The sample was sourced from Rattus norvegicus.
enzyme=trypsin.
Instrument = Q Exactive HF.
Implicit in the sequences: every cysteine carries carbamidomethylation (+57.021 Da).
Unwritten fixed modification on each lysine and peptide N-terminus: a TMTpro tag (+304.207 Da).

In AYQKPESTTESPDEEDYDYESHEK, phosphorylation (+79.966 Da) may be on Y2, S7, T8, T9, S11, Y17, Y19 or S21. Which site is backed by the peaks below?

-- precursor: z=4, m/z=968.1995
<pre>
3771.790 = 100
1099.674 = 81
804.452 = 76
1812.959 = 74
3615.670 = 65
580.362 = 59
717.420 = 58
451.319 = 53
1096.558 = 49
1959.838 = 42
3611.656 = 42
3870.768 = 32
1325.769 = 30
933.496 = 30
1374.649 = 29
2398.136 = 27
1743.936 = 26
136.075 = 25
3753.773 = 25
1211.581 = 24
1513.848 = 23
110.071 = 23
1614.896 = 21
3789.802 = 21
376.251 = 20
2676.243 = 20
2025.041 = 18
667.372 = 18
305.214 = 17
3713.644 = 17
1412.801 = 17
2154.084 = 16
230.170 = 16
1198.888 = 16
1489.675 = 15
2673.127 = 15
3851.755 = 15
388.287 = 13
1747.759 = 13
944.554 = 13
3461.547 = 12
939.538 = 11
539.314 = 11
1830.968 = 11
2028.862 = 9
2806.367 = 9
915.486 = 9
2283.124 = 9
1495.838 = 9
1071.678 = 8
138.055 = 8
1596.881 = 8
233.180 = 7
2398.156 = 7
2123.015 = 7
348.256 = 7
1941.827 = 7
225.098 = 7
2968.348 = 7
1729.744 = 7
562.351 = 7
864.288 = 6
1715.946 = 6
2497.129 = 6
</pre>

The modification lies on S11, hence AYQKPESTTES[Phospho]PDEEDYDYESHEK. The evidence from b9 at 1614.896 and b10 at 1743.936 fits S11 and not T9. Putting the modification on S11 matches b8 at 1513.848, b9 at 1614.896 and b10 at 1743.936; putting it on T8 does not. The fragment evidence, b8 at 1513.848, b9 at 1614.896 and b10 at 1743.936, agrees with S11 but not with S7.

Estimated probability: 0.99
Annotation: 1099.674 b4 | 804.452 y4 | 1812.959 b11-H3PO4 | 580.362 y2 | 717.420 y3 | 451.319 y1 | 1096.558 y6 | 1959.838 y13 | 1325.769 b6 | 933.496 y5 | 1374.649 y8 | 1743.936 b10 | 136.075 Y immonium | 1211.581 y7 | 1513.848 b8 | 110.071 H immonium | 1614.896 b9 | 376.251 b1 | 2676.243 b18-H3PO4 | 2025.041 b13-H3PO4 | 667.372 b3 | 305.214 tag ion | 1412.801 b7 | 2154.084 b14-H3PO4 | 1489.675 y9 | 2673.127 y20-H3PO4 | 1747.759 y11 | 539.314 b2 | 2028.862 y14-H3PO4 | 915.486 y5-H2O | 2283.124 b15-H3PO4 | 1495.838 b8-H2O | 1071.678 a4 | 1596.881 b9-H2O | 2398.156 b16-H3PO4 | 2123.015 b13 | 348.256 a1 | 1941.827 y13-H2O | 225.098 int SH | 2968.348 b20-H3PO4 | 1729.744 y11-H2O | 562.351 y2-H2O | 1715.946 a10